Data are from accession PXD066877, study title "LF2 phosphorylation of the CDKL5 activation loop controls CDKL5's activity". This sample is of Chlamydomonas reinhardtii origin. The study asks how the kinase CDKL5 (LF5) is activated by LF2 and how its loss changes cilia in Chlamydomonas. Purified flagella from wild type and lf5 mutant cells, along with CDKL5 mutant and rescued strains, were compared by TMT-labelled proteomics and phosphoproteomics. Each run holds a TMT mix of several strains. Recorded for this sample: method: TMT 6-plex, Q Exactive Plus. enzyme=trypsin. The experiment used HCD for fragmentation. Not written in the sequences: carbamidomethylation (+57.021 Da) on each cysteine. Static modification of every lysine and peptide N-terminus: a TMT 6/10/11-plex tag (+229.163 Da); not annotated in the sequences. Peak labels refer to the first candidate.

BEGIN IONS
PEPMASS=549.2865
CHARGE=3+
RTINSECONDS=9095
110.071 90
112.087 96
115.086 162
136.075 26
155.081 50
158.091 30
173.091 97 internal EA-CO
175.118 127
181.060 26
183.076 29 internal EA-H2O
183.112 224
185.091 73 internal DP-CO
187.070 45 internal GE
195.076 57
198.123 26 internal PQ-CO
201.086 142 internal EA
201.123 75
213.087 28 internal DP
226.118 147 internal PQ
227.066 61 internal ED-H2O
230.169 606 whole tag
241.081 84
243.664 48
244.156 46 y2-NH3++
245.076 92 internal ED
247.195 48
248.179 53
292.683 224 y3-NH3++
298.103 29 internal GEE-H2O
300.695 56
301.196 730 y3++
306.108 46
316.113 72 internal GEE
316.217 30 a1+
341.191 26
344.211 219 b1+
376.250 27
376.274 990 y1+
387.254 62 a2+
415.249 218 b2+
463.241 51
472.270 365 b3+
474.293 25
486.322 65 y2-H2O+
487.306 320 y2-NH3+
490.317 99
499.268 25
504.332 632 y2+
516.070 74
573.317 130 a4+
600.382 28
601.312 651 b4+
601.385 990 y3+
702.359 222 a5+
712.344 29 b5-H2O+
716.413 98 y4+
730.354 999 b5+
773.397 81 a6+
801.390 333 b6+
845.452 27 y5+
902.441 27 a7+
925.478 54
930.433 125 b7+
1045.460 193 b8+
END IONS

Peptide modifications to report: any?
No modification to report.

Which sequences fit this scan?
NAGEEAEDPQK (99%)

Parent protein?
Polycystin cation channel PKD1/PKD2 domain-containing protein (CHLRE_17g715300v5, A0A2K3CPX6), residues 19 to 29.

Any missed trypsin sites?
No.